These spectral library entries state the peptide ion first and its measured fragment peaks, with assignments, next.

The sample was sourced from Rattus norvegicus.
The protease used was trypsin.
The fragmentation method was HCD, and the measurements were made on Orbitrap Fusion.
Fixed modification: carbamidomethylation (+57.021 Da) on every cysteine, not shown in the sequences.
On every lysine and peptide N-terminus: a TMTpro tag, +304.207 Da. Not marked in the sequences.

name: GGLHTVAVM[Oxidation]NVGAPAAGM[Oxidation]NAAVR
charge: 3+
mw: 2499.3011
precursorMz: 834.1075
141.102 / 0.045 int AP-CO; 156.077 / 0.123; 169.097 / 0.051 int AP
173.501 / 0.101; 175.119 / 0.124 y1; 230.170 / 0.051
240.134 / 0.033 int APA; 247.111 / 0.036 int VM[Oxidation]; 249.098 / 0.059
262.085 / 0.067 int M[Oxidation]N; 297.156 / 0.028 int GAPA; 305.214 / 0.049 cleaved tag
316.107 / 0.056; 318.148 / 0.030 int AVM[Oxidation]; 321.206 / 0.064
323.225 / 0.058; 335.204 / 0.413 b4^2; 345.224 / 0.027 y3
361.154 / 0.074 int VM[Oxidation]N; 362.725 / 0.082; 363.715 / 0.177
371.730 / 0.092; 376.722 / 0.577 b5-H2O^2; 381.177 / 0.031
385.728 / 0.761 b5^2; 399.251 / 0.052; 400.243 / 0.031
412.259 / 0.113; 413.249 / 0.091; 416.262 / 0.029 y4
419.257 / 0.044 b2; 421.264 / 0.120; 425.755 / 0.046
426.256 / 0.386 b6-H2O^2; 434.257 / 0.036; 435.262 / 0.394 b6^2
448.767 / 0.053; 451.320 / 0.047; 461.775 / 0.167 b7-H2O^2
470.279 / 0.071; 470.780 / 1.000 b7^2; 478.229 / 0.031
487.248 / 0.084 y10^2; 504.347 / 0.067 a3; 505.294 / 0.063
506.317 / 0.090; 511.310 / 0.058 b8-H2O^2; 520.315 / 0.236 b8^2
530.304 / 0.038 y5; 532.341 / 0.278 b3; 561.833 / 0.088
584.826 / 0.033 b9-H2O^2; 593.832 / 0.236 b9^2; 618.378 / 0.049
618.854 / 0.051; 628.343 / 0.034; 636.855 / 0.046
641.405 / 0.075 a4; 641.848 / 0.036 b10-H2O^2; 650.853 / 0.134 b10^2
668.391 / 0.050; 669.400 / 0.155 b4; 670.363 / 0.069 y7-CH4SO
700.387 / 0.052 b11^2; 705.410 / 0.037; 728.898 / 0.066 b12^2
734.361 / 0.029 y7; 735.376 / 0.029; 736.966 / 0.031
741.400 / 0.080 y8-CH4SO; 752.436 / 0.037 b5-H2O; 762.431 / 0.107
770.448 / 0.099 b5; 805.398 / 0.035 y8; 809.361 / 0.031
812.436 / 0.052 y9-CH4SO; 838.457 / 0.030; 841.522 / 0.028 a6
851.506 / 0.065 b6-H2O; 859.483 / 0.034; 869.516 / 0.106 b6
909.489 / 0.554 y10-CH4SO; 940.553 / 0.141 b7; 973.487 / 0.202 y10
980.526 / 0.072 y11-CH4SO; 1037.548 / 0.570 y12-CH4SO; 1039.622 / 0.054 b8
1044.523 / 0.032 y11; 1101.546 / 0.150 y12; 1136.617 / 0.086 y13-CH4SO
1250.657 / 0.112 p^2; 1314.652 / 0.028 y14; 1333.696 / 0.070
1345.626 / 0.052; 1397.696 / 0.031 y15-CH4SO; 1432.763 / 0.052
1503.801 / 0.045; 1506.711 / 0.028; 1511.725 / 0.032
1512.734 / 0.043
Reliability: 99%

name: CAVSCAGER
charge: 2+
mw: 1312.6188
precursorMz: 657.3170
136.076 / 0.053; 147.077 / 0.041; 156.077 / 0.294
158.092 / 0.161 y1-NH3; 173.499 / 0.302; 175.119 / 0.854 y1
188.789 / 0.040; 227.114 / 0.049; 228.098 / 0.053
230.170 / 0.180; 232.075 / 0.057; 233.024 / 0.039
233.180 / 0.125; 248.070 / 0.041; 269.124 / 0.045
272.172 / 0.258; 276.172 / 0.053; 290.170 / 0.250
293.113 / 0.042; 304.182 / 0.038; 305.214 / 0.225 cleaved tag
318.179 / 0.090; 323.225 / 0.160; 326.146 / 0.087
328.114 / 0.052; 338.182 / 0.050; 343.812 / 0.043
344.157 / 0.113 y3-NH3; 344.691 / 0.043; 357.704 / 0.073
361.183 / 0.072 y3; 371.701 / 0.073; 379.240 / 0.042
387.200 / 0.045; 414.278 / 0.060; 415.193 / 0.077 y4-NH3
418.162 / 0.040; 418.299 / 0.047; 419.257 / 0.049
420.243 / 0.041; 425.259 / 0.078; 432.220 / 0.102 y4
436.222 / 0.225; 437.250 / 0.078 a1; 442.273 / 0.240
451.236 / 0.055; 451.320 / 0.095; 457.257 / 0.087
465.245 / 0.177 b1; 470.733 / 0.185; 475.810 / 0.039
479.738 / 0.106; 479.768 / 0.043; 483.769 / 0.045
506.289 / 0.123; 507.818 / 0.038; 508.286 / 0.060 a2
531.298 / 0.060; 531.816 / 0.044; 536.282 / 0.310 b2
536.717 / 0.046; 572.399 / 0.039; 575.223 / 0.055 y5-NH3
579.332 / 0.114; 592.251 / 0.097 y5; 601.334 / 0.041
607.281 / 0.055; 607.356 / 0.052 a3; 609.350 / 0.215
611.808 / 0.063; 626.318 / 0.078; 635.350 / 0.279 b3
662.255 / 0.078 y6-NH3; 679.282 / 0.162 y6; 704.372 / 0.061 b4-H2O
722.382 / 0.112 b4; 738.520 / 0.042; 778.351 / 0.122 y7
849.388 / 0.169 y8; 864.401 / 0.061 b5-H2O; 872.481 / 0.046
882.412 / 0.069 b5; 953.452 / 0.056 b6; 1009.416 / 0.082
1010.472 / 0.070 b7; 1061.476 / 0.066; 1067.498 / 0.051
1081.453 / 0.068; 1084.462 / 0.113; 1135.466 / 0.153
1138.473 / 0.097; 1141.483 / 0.130; 1152.489 / 1.000
1153.558 / 0.043; 1155.498 / 0.552; 1156.500 / 0.704
1159.508 / 0.588; 1180.487 / 0.048; 1181.484 / 0.063
1188.506 / 0.056
Reliability: 99%